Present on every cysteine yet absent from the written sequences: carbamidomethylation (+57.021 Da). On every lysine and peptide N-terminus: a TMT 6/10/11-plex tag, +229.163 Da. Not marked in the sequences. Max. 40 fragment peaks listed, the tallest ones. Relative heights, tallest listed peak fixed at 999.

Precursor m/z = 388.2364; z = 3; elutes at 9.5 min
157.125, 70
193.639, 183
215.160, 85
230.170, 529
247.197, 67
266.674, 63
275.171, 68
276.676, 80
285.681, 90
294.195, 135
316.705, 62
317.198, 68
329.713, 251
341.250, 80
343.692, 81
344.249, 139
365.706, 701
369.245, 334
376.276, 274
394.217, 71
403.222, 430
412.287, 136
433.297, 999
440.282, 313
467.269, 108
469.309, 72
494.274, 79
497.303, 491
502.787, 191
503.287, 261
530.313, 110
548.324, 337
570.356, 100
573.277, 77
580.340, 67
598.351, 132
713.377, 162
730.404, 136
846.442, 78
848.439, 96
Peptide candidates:
1. RAGTDGK	99%
Mass error: +0.2 ppm
Bond coverage: 4 of 6
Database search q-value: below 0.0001
Organism: Homo sapiens
Neutral mass: 1161.687 Da
Order not fixed by the main ion series: A2-T4
Identified fragments:
b_1(2+) 193.639
tag ion 230.170
b_5(2+) 365.706
y_1 376.276
b_6(2+) 394.217
y_2 433.297
b_2-17 440.282
b_3-17 497.303
y_3-18 530.313
y_3 548.324
b_4-17 598.351
b_5-17 713.377
b_5 730.404

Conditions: The material is from Homo sapiens. Methanol/chloroform precipitation, urea lysis, LysC/trypsin digestion, C18 SepPak desalting, TMT labelling, pooling, high-pH reversed-phase fractionation (8 fractions); Q Exactive HF. Sample conditions: run type: fraction series; material: cells; fraction: 4. The protease used was trypsin. The mass spectrometer used was Q Exactive HF, with HCD as the fragmentation method.